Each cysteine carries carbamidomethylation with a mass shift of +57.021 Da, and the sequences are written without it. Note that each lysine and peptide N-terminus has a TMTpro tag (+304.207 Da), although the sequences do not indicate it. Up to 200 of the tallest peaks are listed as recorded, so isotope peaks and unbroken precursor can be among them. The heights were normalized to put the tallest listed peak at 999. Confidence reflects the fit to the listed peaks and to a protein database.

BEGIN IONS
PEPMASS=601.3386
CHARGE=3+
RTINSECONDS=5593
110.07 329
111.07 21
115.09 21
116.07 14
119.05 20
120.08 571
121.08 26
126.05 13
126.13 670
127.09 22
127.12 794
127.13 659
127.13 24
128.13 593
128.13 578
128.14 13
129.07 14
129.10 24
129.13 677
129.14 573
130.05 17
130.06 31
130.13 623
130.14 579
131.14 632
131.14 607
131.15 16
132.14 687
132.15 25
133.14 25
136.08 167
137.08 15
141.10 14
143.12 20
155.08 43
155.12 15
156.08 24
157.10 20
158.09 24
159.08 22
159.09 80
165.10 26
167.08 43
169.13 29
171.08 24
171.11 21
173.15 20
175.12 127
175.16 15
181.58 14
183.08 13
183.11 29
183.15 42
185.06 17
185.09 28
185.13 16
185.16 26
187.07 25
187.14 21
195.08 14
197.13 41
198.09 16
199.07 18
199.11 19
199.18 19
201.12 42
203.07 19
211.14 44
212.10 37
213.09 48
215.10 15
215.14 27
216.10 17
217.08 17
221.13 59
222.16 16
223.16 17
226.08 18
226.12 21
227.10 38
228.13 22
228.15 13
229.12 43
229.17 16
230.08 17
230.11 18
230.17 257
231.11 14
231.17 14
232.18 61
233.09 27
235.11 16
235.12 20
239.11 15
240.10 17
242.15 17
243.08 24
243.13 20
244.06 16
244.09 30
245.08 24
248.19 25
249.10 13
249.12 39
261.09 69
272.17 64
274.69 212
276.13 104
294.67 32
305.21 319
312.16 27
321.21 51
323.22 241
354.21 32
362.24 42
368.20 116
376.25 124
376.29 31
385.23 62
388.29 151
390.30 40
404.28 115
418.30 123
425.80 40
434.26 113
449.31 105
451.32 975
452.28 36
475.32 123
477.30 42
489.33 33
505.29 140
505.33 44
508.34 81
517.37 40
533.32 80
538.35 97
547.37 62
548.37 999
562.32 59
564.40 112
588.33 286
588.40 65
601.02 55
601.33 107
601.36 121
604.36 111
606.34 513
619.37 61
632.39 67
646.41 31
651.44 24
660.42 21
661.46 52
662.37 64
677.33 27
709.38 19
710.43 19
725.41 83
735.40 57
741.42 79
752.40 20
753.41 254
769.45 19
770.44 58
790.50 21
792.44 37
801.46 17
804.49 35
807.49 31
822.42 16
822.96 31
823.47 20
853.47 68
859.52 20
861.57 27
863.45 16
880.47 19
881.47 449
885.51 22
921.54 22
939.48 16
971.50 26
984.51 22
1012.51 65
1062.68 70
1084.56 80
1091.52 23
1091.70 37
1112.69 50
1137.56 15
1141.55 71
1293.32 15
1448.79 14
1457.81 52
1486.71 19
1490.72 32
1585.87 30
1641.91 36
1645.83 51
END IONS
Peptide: EATFQMELPK (high)
Formula: C69[13C]14H134N14[15N]4O23S | Precursor error: -0.1 ppm | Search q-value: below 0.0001 | Species: Bos taurus | Observed mass: 1800.994 Da
Annotation:
m/z 548.37: y2
m/z 451.32: y1
m/z 127.12: reporter
m/z 132.14: reporter
m/z 129.13: reporter
m/z 126.13: reporter
m/z 127.13: reporter
m/z 131.14: reporter
m/z 130.13: reporter
m/z 131.14: reporter
m/z 128.13: reporter
m/z 130.14: reporter
m/z 128.13: reporter
m/z 129.14: reporter
m/z 120.08: imm(F)
m/z 606.34: b3
m/z 881.47: b5
m/z 305.21: whole tag
m/z 588.33: b3-18
m/z 753.41: b4
m/z 274.69: y2^2
m/z 505.29: b2
m/z 434.26: b1
m/z 276.13: int FQ
m/z 725.41: a4
m/z 1141.55: b7
m/z 261.09: int ME
m/z 853.47: a5
m/z 1012.51: b6
m/z 221.13: int TF-28
m/z 735.40: b4-18
m/z 661.46: y3
m/z 211.14: int LP
m/z 183.15: int LP-28
m/z 477.30: a2
m/z 249.12: int TF
m/z 215.14: int EL-28
m/z 233.09: int ME-28
m/z 121.08: imm(F) iso1
m/z 133.14: reporter
m/z 132.15: reporter
m/z 127.13: reporter
m/z 243.08: int ME-18
m/z 984.51: a6
m/z 921.54: y5
m/z 790.50: y4
m/z 243.13: int EL
m/z 863.45: b5-18
m/z 131.15: reporter
m/z 231.11: int TF-18
m/z 128.14: reporter

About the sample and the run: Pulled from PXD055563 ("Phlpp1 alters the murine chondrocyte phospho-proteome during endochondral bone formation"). The biological source of the sample is Mus musculus. enzyme=trypsin. The mass spectrometer used for acquisition was Orbitrap Fusion Lumos.